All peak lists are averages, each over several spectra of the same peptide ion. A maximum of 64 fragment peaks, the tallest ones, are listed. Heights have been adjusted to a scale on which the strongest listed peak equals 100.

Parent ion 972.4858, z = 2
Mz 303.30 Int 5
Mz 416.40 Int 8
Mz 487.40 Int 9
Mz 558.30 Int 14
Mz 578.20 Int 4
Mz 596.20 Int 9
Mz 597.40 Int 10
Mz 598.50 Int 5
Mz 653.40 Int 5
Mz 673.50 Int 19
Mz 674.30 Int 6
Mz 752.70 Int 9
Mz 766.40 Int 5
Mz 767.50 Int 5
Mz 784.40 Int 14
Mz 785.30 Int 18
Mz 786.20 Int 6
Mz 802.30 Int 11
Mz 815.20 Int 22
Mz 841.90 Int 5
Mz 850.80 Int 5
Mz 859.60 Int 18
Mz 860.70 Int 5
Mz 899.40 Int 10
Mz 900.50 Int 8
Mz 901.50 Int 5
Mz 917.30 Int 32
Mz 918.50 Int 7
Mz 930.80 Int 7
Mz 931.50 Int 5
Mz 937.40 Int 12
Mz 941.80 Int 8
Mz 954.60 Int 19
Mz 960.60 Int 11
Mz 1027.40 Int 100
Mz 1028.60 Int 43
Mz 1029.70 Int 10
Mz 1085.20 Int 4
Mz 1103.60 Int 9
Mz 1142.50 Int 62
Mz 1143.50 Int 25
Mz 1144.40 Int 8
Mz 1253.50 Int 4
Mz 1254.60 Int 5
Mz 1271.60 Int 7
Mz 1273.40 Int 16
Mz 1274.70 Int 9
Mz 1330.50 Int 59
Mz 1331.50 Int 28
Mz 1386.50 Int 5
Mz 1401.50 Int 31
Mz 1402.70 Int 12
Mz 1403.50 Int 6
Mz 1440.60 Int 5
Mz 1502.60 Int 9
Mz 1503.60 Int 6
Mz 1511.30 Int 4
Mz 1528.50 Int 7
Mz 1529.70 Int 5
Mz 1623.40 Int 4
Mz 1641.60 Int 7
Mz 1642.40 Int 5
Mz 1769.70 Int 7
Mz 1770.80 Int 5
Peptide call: LLNTTAGMDPAWDAAIQR 99%
Modified residues: none
Chemical formula: C84H134N24O27S
Matched intensity: 70%
Cleavages seen: 12 of 17
Protein match: Peptidyl-lysine N-acetyltransferase PatZ (patZ, P76594)
Residues: 244-261
Protein's organism: Escherichia coli
Peaks accounted for:
m/z 1027.40: y9
m/z 1142.50: y10
m/z 1330.50: y12
m/z 1028.60: y9+i
m/z 917.30: b9
m/z 1401.50: y13
m/z 1331.50: y12+i
m/z 1143.50: y10+i
m/z 785.30: b8-NH3
m/z 859.60: y16²⁺
m/z 1273.40: y11
m/z 784.40: b8-H2O
m/z 558.30: y5
m/z 1402.70: y13+i
m/z 802.30: b8
m/z 899.40: b9-H2O
m/z 1502.60: y14
m/z 596.20: b6-H2O
m/z 1271.60: b12
m/z 1528.50: b15
m/z 1769.70: b17
m/z 1641.60: b16
m/z 786.20: b8-NH3+i
m/z 1503.60: y14+i
m/z 1529.70: b15+i
m/z 1254.60: b12-NH3
m/z 1440.60: b14-NH3
m/z 1386.50: b13
m/z 1770.80: b17+i
m/z 653.40: b7-H2O
m/z 1642.40: b16+i
m/z 1253.50: b12-H2O

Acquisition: The sample under study is from Escherichia coli. MS2 fragmentation method: CID. Fragment masses are of low resolution, good to about 0.5 m/z.